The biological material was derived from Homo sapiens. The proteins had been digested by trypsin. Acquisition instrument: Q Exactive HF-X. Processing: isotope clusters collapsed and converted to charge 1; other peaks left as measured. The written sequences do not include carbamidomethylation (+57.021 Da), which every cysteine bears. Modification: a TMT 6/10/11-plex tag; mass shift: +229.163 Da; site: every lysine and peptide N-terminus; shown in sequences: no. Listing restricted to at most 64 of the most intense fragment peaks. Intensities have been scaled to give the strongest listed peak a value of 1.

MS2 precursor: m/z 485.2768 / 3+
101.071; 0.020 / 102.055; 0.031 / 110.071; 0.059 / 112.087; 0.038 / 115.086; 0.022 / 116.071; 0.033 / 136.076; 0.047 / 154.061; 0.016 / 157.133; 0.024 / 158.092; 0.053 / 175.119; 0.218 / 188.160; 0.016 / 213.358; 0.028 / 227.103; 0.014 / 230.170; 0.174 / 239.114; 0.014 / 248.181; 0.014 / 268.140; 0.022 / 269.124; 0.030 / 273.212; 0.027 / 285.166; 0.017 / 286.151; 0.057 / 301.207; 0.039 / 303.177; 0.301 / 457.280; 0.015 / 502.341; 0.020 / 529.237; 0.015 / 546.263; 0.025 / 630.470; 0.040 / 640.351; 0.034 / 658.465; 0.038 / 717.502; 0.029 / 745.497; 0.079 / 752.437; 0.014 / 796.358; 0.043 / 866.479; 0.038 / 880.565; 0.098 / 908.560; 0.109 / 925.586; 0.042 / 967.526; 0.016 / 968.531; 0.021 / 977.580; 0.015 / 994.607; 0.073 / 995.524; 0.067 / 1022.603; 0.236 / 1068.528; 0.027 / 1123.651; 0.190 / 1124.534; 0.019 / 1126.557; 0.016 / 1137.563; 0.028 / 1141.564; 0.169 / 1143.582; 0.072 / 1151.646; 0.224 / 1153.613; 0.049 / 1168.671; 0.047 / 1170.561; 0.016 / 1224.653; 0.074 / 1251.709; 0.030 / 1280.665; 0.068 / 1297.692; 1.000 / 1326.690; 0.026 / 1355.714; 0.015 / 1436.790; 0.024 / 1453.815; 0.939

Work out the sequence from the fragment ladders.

The uncharged mass of the precursor at m/z 485.2768 (3+) is 1452.809 Da.

y series, read from the C-terminus, beginning at water plus a proton (19.018):
y1 175.119: +156.101 = R
y2 303.177: +128.058 = Q
y4 546.263: +243.086 = maybe D + Q, or E + N, or G + W; order not shown
y6 796.358: +250.095 = maybe S + Y; order not shown
y7 1153.613: +357.255 = K(+229.16)
The gap from the last y ion to the whole peptide (MH+) is 300.20, which corresponds to A with the terminal +229.16

The b-ion series, read from the N-terminus, with a start of 1.007 (one proton):
b1 301.207: +300.200 = A with the terminal +229.16
b2 658.465: +357.258 = K(+229.16)
b3 745.497: +87.032 = S
b4 908.560: +163.063 = Y
b5 1022.603: +114.043 = N
b6 1151.646: +129.043 = E
MH+ - H2O - last b ion: 284.16 = maybe Q + R; order not shown

The peptide matched here is AKSYNEQR; its mass is calculated as 1452.809 Da.

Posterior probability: 0.99
Fragment ions: 101.071 Q immonium; 102.055 E immonium; 112.087 R-NH3 immonium; 136.076 Y immonium; 158.092 y(1)-NH3; 175.119 y(1); 230.170 intact tag; 273.212 a(1); 285.166 y(2)-H2O; 286.151 y(2)-NH3; 301.207 b(1); 303.177 y(2); 529.237 y(4)-NH3; 546.263 y(4); 630.470 a(2); 640.351 b(7)++; 658.465 b(2); 717.502 a(3); 745.497 b(3); 796.358 y(6); 880.565 a(4); 908.560 b(4); 994.607 a(5); 1022.603 b(5); 1123.651 a(6); 1151.646 b(6); 1153.613 y(7); 1453.815 precursor